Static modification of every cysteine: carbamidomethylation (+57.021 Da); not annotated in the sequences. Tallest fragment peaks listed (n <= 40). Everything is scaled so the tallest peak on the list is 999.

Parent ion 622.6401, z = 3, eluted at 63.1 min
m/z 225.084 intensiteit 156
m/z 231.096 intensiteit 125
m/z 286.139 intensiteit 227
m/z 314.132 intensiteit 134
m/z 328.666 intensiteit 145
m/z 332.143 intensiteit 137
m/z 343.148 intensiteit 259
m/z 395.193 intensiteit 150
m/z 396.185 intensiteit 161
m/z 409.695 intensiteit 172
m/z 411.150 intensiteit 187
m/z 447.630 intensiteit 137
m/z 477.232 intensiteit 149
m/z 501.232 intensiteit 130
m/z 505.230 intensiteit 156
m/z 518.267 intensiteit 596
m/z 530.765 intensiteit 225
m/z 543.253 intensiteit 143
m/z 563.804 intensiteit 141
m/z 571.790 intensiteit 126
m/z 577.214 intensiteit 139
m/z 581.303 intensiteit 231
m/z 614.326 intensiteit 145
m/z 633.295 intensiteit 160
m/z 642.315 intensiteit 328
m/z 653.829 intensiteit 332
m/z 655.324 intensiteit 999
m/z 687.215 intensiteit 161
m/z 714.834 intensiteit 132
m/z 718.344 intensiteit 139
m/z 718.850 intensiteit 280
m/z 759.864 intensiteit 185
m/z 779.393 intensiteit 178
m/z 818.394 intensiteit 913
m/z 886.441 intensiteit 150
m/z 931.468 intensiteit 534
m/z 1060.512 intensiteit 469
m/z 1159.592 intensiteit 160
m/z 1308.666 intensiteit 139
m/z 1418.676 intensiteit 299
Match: LDTTEFVELYHTGGQR
Est. probability: 0.99
Other candidates: none close
Modified residues: none
Monoisotopic mass: 1864.8955 Da
Precursor error: +1.6 ppm
Matched intensity: 63%
Neutral mass: 1864.898 Da
Residues whose order the peaks leave open: L1-T4, T12-R16
Annotation:
* 231.096 = internal TE
* 314.132 = internal TTE-H2O
* 332.143 = internal TTE
* 409.695 = y7++
* 477.232 = internal TEFV
* 501.232 = y5-NH3
* 505.230 = internal EFVE
* 518.267 = y5
* 530.765 = y9++
* 543.253 = internal ELYH
* 571.790 = y10-NH3++
* 653.829 = y11++
* 655.324 = y6
* 718.344 = y12++
* 759.864 = y13-H2O++
* 818.394 = y7
* 931.468 = y8
* 1060.512 = y9
* 1159.592 = y10
* 1418.676 = y12-NH3

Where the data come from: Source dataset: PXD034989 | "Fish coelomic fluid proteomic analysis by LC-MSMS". Cleavage enzyme: trypsin. Acquired on timsTOF Pro.